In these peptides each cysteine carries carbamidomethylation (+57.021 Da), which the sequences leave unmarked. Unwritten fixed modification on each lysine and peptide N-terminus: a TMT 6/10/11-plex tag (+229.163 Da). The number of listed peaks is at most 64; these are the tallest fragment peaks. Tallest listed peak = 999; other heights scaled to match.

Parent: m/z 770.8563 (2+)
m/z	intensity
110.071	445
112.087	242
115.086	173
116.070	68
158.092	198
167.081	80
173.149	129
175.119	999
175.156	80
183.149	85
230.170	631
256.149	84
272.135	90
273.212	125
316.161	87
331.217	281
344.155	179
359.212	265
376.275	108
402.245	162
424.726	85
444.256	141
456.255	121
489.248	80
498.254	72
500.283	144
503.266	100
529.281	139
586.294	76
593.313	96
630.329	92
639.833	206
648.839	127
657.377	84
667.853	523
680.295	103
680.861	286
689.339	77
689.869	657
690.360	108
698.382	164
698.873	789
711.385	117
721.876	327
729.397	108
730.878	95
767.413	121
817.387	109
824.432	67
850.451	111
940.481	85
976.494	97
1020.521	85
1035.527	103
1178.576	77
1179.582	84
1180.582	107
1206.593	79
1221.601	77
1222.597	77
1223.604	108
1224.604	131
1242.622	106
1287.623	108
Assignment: ETS[+79.9663]M[+15.9949]VHELNR
How sure: 0.60
Alternatives: ET[+79.9663]SM[+15.9949]VHELNR [0.40]
From protein: Protein transport protein Sec61 subunit alpha isoform 1 (SEC61A1, P61619)
Location: 406-415
Peak annotations for the leading candidate:
- 175.12: y1
- 402.25: y3
- 767.41: y6
- 359.21: b1
- 158.09: y1-NH3
- 272.14: y2-NH3
- 850.45: y7-CH4SO
- 529.28: b3-H3PO4
- 331.22: a1
- 721.88: p-H3PO4++
- 110.07: immonium H
- 112.09: immonium R-NH3
- 230.17: whole tag

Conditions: Source species: Homo sapiens. Sample conditions: material: biliary tract cancer cells; strain: KKU-100; time: 15 min; extract: Fe(III)-IMAC phosphopeptide enrichment. Proteolytic enzyme: trypsin. Instrument: Q Exactive.